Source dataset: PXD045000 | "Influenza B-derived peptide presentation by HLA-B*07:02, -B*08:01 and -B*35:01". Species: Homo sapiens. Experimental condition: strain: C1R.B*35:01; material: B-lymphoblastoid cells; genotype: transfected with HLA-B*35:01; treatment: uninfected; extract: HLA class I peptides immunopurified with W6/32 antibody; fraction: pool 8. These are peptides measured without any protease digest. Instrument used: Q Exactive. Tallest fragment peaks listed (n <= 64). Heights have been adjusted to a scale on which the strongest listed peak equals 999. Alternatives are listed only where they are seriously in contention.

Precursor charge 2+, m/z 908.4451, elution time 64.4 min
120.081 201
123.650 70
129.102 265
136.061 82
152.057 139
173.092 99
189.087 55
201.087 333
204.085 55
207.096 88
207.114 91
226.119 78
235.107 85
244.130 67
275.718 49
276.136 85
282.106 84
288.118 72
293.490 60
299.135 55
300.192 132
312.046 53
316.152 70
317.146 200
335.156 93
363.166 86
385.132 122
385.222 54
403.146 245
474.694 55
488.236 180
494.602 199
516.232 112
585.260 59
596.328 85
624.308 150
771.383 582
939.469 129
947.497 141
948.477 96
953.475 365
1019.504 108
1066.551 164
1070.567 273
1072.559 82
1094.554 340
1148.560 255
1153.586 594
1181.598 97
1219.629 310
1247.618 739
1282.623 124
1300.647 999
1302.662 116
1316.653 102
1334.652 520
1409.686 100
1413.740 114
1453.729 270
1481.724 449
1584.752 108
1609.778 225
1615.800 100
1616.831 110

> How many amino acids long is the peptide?
It has 16 residues.

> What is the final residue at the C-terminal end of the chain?
T (threonine).

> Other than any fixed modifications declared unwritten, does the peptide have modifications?
No.

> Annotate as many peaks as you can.
y2 207.10 | y3 335.16 | y8 953.48 | y9 1066.55 | y10 1153.59 | y11 1300.65 | y12 1413.74 | y14 1615.80 | b2 201.09 | b3 288.12 | b4 403.15 | b5 516.23 | b9 1019.50 | b10 1148.56 | b11 1247.62 | b11++ 624.31 | b12 1334.65 | b13 1481.72 | b14 1609.78 | y2-H2O 189.09 | y3-H2O 317.15 | y11-H2O 1282.62 | b4-H2O 385.13 | b12-H2O 1316.65 | a2 173.09 | a5 488.24 | a11 1219.63 | a13 1453.73 | int(FS-CO) 207.11 | int(FS) 235.11 | int(FQ) 276.14 | int(SDI) 316.15 | int(SFQ) 363.17 | imm F 120.08

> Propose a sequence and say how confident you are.
* AESDIFSIREVSFQST, probability 0.99